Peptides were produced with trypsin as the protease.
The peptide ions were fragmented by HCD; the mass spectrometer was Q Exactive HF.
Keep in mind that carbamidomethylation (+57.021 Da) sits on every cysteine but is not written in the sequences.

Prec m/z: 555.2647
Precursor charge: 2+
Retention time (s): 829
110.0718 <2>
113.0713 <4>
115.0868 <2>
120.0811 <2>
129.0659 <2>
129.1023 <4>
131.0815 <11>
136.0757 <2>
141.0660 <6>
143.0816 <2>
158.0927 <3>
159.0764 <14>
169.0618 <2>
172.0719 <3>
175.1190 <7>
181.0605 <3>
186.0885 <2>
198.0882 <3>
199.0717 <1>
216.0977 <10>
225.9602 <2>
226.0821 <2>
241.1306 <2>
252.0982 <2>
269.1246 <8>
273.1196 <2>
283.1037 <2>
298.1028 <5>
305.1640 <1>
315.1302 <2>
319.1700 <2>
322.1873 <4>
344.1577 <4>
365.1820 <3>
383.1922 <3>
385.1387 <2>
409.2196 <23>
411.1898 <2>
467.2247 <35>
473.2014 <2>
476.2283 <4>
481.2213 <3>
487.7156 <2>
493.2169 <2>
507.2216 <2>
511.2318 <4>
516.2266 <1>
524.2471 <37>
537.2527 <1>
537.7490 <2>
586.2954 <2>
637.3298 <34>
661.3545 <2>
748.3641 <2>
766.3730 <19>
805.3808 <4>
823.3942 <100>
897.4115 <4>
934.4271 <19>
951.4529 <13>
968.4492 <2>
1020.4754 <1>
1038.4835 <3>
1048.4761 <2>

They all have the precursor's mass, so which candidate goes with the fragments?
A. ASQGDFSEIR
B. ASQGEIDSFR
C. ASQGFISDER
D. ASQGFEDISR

B, that is, ASQGEIDSFR.

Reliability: firm, 99%
Peak assignments: 823.3942 [y7]; 524.2471 [y4]; 467.2247 [y8-H2O 2+]; 637.3298 [y5]; 409.2196 [y3]; 766.3730 [y6]; 934.4271 [y8-NH3]; 159.0764 [b2]; 951.4529 [y8]; 131.0815 [a2]; 216.0977 [internal-SQ]; 269.1246 [b3-H2O]; 175.1190 [y1]; 141.0660 [b2-H2O]; 322.1873 [y2]; 476.2283 [y8 2+]; 344.1577 [b4]; 511.2318 [y9-NH3 2+]; 805.3808 [y7-H2O]; 158.0927 [y1-NH3]; 198.0882 [internal-SQ-H2O]; 1038.4835 [y9]; 507.2216 [y4-NH3]; 273.1196 [internal-SQG]; 315.1302 [internal-QGE]; 120.0811 [immonium F]; 186.0885 [internal-QG]; 473.2014 [b5]; 748.3641 [y6-H2O]; 319.1700 [y5 2+]; 305.1640 [y2-NH3]; 1020.4754 [y9-H2O]